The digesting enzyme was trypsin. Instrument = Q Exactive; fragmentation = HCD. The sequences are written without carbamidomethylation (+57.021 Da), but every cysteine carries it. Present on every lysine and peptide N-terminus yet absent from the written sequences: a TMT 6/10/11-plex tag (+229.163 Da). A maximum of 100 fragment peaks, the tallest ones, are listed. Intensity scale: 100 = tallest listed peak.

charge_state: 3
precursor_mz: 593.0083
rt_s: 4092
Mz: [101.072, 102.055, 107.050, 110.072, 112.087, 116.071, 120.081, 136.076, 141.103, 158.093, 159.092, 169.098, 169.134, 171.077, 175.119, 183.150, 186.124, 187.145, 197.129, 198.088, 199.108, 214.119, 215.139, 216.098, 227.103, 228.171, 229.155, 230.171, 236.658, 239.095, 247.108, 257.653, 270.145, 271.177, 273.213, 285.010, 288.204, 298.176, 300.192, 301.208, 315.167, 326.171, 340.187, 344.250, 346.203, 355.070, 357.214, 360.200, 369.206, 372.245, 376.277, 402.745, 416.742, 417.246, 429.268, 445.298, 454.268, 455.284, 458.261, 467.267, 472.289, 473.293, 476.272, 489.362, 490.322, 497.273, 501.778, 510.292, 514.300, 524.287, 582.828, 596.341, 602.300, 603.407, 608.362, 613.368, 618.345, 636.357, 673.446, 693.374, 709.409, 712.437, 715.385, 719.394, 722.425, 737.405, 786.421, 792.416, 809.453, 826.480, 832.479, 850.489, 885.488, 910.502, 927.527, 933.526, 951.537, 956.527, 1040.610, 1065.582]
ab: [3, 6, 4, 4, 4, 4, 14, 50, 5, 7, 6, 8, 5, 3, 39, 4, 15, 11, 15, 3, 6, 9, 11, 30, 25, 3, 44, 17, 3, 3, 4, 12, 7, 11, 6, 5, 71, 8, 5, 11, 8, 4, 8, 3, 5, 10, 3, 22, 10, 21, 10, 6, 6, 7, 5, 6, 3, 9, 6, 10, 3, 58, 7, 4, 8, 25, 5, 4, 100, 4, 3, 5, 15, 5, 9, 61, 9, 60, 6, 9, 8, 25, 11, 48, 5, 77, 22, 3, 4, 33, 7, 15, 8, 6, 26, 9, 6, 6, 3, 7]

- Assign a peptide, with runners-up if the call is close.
  AATYTLTNVVPEIR (high, 99%)

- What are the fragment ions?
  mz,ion
102.055,imm. E
112.087,imm. R-NH3
136.076,imm. Y
158.093,y1-NH3
169.134,int VP-CO
175.119,y1
186.124,int NV-CO
187.145,int TL-CO
197.129,int VP
198.088,int TN-H2O
199.108,int PE-CO
214.119,int NV
215.139,int TL
216.098,int TN
227.103,int PE
230.171,tag ion
257.653,y4 2+
271.177,y2-NH3
273.213,a1
288.204,y2
301.208,b1
315.167,int TNV
326.171,int VPE
340.187,int PEI
344.250,a2
372.245,b2
417.246,y3
445.298,a3
455.284,b3-H2O
473.293,b3
497.273,y4-NH3
514.300,y4
596.341,y5-NH3
608.362,a4
613.368,y5
618.345,b4-H2O
636.357,b4
709.409,a5
712.437,y6
719.394,b5-H2O
737.405,b5
809.453,y7-NH3
826.480,y7
832.479,b6-H2O
850.489,b6
910.502,y8-NH3
927.527,y8
933.526,b7-H2O
951.537,b7
1040.610,y9
1065.582,b8